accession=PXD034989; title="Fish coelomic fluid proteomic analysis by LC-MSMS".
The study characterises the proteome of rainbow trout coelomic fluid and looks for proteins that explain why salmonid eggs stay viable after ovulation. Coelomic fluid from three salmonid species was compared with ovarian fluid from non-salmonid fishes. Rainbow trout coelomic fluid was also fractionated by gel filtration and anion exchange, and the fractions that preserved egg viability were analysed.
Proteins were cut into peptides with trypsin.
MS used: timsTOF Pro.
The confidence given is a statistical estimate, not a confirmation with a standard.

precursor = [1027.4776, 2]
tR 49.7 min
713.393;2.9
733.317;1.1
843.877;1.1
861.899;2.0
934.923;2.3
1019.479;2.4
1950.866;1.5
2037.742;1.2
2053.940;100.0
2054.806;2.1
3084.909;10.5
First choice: SVFHC(cam)TVEYSMPNNQIK
Posterior probability: 0.60
Also possible: none of these - 0.40
Neutral mass: 2052.941 Da
Peak labels: 713.393 y6, 2053.940 prec